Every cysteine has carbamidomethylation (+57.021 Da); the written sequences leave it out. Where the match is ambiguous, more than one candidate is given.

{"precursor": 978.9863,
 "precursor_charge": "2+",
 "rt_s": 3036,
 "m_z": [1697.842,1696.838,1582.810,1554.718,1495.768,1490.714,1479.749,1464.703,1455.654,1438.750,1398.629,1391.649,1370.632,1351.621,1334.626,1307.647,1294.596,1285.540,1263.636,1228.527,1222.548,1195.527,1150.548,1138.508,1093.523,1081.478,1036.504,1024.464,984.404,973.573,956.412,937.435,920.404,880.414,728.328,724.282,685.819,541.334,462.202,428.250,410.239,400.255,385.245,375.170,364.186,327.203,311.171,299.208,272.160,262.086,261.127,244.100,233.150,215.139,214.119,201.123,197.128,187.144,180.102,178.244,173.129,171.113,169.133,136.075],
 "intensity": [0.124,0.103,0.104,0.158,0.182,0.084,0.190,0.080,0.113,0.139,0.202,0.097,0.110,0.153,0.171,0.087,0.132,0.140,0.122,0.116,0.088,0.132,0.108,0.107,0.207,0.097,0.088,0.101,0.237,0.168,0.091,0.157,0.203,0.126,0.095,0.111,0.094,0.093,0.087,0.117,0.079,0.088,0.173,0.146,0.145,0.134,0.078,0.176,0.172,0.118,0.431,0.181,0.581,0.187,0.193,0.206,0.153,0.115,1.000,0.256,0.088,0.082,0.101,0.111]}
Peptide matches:
1. LM(+15.99)NSGPACHPFGIGVGLTL - very strong, 99%
Chemical formula: C86H137N23O25S2; Error: -0.9 ppm; Explained intensity: 50%; Cleavages seen: 11 of 18; Neutral mass: 1955.958 Da; Residues whose order the peaks leave open: L1-M2, P6-H9, P10-F11, G16-L17, T18-L19
Fragment ions: 197.13: b2-CH4SO, 214.12: internal-GVG, 215.14: y2-H2O, 233.15: y2, 261.13: b2, 272.16: internal-GLT, 311.17: b3-CH4SO, 327.20: internal-GIGV, 375.17: b3, 385.25: y4-H2O, 462.20: b4, 541.33: y6-H2O, 728.33: b14(2+), 920.40: b9-CH4SO, 956.41: a9, 973.57: y10, 984.40: b9, 1228.53: b11, 1285.54: b12, 1334.63: b13-CH4SO, 1370.63: a13, 1391.65: b14-CH4SO, 1398.63: b13, 1438.75: y14, 1455.65: b14, 1490.71: b15-CH4SO, 1495.77: y15, 1554.72: b15, 1582.81: y16, 1696.84: y17, 1697.84: y17 13C

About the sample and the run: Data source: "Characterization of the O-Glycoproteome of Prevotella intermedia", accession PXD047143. The specimen is from Prevotella intermedia ATCC 25611 = DSM 20706. Cells lysed and fractionated; SDS-PAGE into 12 gel segments, in-gel trypsin digestion; Dionex UHPLC with Orbitrap Fusion Lumos, FAIMS, HCD/CID/ETD/EThcD. Experimental condition: strain: ATCC 25611. Digestion protease: trypsin. MS instrument: Orbitrap Fusion Lumos.